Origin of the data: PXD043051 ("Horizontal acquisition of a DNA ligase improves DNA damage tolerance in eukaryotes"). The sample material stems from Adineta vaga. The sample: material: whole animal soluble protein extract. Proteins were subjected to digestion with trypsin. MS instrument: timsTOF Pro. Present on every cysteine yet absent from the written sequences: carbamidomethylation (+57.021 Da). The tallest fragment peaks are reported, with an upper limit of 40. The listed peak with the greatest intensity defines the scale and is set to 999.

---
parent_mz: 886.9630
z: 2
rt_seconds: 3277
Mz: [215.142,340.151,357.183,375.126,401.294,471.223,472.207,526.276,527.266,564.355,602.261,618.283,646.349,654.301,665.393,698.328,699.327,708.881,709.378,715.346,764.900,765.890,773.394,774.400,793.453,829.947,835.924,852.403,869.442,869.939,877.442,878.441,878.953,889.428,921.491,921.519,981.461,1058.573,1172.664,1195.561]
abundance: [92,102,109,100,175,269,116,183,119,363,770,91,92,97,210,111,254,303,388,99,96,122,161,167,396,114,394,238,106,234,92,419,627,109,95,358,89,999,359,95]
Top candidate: NLENMIHQQTYIIR
Probability: 0.99
Other candidates: none
Mods: none; Calculated monoisotopic mass: 1771.9039 Da; Error: +4.2 ppm; Intensity explained: 60%; Neutral mass: 1771.911 Da
Annotation: 401.294 = y3 +IIR, 564.355 = y4 +Y, 665.393 = y5 +T, 793.453 = y6 +Q, 921.519 = y7 +Q, 1058.573 = y8 +H, 708.881 = y11^2 +NMI, 773.394 = y12^2 +E, 829.947 = y13^2 +L, 357.183 = b3 +NLE, 471.223 = b4 +N, 602.261 = b5 +M, 715.346 = b6 +I, 852.403 = b7 +H, 340.151 = b3-NH3, 698.328 = b6-NH3, 878.441 = parent-NH3^2, 709.378 = y11^2 13C